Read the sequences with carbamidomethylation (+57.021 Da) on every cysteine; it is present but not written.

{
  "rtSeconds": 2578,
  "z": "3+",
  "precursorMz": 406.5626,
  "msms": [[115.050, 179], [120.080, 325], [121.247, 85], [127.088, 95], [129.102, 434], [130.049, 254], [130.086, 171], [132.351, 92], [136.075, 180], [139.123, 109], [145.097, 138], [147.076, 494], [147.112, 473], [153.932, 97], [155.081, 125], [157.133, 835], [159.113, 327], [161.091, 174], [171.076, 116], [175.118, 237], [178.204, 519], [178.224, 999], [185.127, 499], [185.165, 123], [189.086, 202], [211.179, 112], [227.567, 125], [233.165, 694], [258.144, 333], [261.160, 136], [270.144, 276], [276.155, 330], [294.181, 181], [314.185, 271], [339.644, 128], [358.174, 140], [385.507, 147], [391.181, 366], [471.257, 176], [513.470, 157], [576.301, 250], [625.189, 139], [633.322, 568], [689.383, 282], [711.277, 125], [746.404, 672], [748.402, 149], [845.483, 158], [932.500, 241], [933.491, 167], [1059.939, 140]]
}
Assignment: LATSVLK(gg)DEK, firm, 99%
Modified residues: a diglycine remnant of ubiquitin on K7 | Elemental formula: C52H92N14O19 | Theoretical neutral mass: 1216.6663 Da | Error: -0.3 ppm | Explained intensity: 38% | Backbone bonds with an ion: 8 of 9 | Organism: Homo sapiens | Measured neutral mass: 1216.666 Da
Ion assignments: 147.112 y1 +K, 276.155 y2 +E, 391.181 y3 +D, 633.322 y4 +K(gg), 746.404 y5 +L, 845.483 y6 +V, 932.500 y7 +S, 185.127 b2 +LA, 129.102 y1-H2O, 130.086 y1-NH3, 258.144 y2-H2O, 157.133 a2, 471.257 internal-LK(gg)D

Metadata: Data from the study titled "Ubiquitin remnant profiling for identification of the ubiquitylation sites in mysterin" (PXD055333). The sample analysed here came from Homo sapiens. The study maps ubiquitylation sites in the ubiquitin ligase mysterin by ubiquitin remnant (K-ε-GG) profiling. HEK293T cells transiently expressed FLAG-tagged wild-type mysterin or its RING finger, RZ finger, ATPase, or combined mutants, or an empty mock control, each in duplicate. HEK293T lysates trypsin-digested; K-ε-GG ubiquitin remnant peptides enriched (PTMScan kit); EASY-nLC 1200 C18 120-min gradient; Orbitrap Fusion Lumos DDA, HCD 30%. The sample: strain: HEK293T; material: cells; genotype: mysterin RING finger mutant (H4014N) overexpression; extract: K-ε-GG ubiquitin remnant peptide enrichment. Peptides were produced with trypsin as the protease. The mass spectrometer used was Orbitrap Fusion Lumos, with HCD as the fragmentation method.